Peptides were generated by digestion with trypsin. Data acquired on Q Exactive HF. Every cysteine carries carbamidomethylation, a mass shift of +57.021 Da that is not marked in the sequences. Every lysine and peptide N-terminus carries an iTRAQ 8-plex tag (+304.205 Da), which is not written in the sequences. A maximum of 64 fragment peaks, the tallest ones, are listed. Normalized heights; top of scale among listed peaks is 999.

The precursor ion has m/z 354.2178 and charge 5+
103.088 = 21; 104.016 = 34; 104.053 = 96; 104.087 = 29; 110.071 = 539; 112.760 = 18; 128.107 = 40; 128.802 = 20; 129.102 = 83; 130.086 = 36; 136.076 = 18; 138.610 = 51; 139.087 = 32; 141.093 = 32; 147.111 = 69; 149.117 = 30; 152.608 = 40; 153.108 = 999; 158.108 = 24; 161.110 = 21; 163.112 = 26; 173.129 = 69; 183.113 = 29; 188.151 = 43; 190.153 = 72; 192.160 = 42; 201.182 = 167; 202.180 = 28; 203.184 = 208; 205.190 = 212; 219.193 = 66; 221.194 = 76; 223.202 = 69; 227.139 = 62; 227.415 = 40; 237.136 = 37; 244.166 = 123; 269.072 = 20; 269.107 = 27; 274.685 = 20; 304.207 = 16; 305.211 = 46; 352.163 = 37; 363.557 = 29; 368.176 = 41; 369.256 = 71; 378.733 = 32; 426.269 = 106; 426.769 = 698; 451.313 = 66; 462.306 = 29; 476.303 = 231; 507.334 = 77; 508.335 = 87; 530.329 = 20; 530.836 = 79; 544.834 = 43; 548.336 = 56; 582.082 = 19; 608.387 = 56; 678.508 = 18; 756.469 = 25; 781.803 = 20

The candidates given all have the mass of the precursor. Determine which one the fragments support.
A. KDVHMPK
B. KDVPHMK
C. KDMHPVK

The answer is A, KDVHMPK.

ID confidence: 95%
Interpreted peaks: 104.053 Imm-M | 110.071 Imm-H | 274.685 y2 2+ | 305.211 tag ion | 363.557 b4 3+ | 369.256 b1 2+ | 426.769 b2 2+ | 451.313 y1 | 476.303 b3 2+ | 544.834 b4 2+